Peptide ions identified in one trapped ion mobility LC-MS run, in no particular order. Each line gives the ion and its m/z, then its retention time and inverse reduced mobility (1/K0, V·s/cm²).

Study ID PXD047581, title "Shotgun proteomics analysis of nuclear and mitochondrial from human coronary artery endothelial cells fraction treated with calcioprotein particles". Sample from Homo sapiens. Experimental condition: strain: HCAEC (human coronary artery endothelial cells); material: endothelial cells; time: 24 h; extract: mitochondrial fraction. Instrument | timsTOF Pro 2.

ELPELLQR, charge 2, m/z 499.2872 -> 1/K0 0.829, RT 28.0 min
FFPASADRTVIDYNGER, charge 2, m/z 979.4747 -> 1/K0 1.172, RT 28.1 min
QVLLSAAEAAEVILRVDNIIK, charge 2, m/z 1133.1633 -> 1/K0 1.355, RT 52.7 min
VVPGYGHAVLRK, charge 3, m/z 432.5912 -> 1/K0 0.735, RT 10.7 min
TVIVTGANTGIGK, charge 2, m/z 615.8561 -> 1/K0 0.900, RT 18.5 min
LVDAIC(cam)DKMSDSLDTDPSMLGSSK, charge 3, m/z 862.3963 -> 1/K0 0.956, RT 36.3 min
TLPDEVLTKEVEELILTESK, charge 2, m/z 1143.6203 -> 1/K0 1.318, RT 51.8 min
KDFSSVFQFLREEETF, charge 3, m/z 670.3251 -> 1/K0 0.821, RT 49.6 min
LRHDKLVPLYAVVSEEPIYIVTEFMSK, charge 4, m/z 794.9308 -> 1/K0 0.890, RT 52.3 min
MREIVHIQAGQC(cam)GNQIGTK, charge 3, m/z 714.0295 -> 1/K0 0.901, RT 17.0 min
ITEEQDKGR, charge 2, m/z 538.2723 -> 1/K0 0.834, RT 11.2 min
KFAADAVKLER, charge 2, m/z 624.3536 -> 1/K0 0.943, RT 13.2 min
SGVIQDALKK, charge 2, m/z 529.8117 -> 1/K0 0.866, RT 12.9 min
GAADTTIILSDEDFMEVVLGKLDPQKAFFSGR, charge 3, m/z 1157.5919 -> 1/K0 1.195, RT 53.3 min
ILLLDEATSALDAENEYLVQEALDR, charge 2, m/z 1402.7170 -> 1/K0 1.417, RT 53.0 min
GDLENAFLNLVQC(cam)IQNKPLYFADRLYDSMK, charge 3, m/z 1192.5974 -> 1/K0 1.170, RT 53.5 min
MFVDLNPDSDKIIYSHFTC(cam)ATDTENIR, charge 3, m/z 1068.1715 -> 1/K0 1.073, RT 42.5 min
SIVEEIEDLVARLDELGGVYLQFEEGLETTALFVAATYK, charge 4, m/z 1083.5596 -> 1/K0 1.253, RT 54.8 min